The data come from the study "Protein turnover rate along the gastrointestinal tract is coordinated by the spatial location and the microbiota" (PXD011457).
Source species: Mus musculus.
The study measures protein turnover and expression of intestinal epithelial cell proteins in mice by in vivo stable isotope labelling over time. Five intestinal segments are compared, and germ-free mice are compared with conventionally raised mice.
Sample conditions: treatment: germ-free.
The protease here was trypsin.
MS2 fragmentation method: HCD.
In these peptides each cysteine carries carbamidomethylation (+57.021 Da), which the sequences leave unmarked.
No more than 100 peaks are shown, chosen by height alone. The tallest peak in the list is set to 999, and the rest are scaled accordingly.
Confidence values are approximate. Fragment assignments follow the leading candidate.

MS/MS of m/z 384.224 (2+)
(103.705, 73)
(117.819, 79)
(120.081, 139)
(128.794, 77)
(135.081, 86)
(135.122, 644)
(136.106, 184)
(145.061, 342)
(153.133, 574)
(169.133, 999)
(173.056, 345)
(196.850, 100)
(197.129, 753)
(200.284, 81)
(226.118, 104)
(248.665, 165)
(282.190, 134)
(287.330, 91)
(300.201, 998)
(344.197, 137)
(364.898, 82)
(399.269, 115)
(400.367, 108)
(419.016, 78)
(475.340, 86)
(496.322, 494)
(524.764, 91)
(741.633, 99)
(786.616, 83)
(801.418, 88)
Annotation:
y(1) 153.133
y(2) 300.201
y(3) 399.269
y(4) 496.322
y(4)++ 248.665
b(2) 173.056
y(1)-H2O 135.122
y(1)-NH3 136.106
y(2)-H2O 282.190
a(2) 145.061
internal VP-CO 169.133
internal VP 197.129
internal PVF 344.197
imm F 120.081
Leading candidate: DGVPVFK(+6)
Match confidence: firm
Alternative assignments: none
Modified residues: a heavy SILAC label on K7
Share of listed intensity explained: 81%
Bond coverage: 5 of 6
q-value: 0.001
Source protein: Cytosolic 10-formyltetrahydrofolate dehydrogenase (Aldh1l1, Q8R0Y6)
Location: 49-55
Measured neutral mass: 766.433 Da
Order not fixed by the main ion series: D1-G2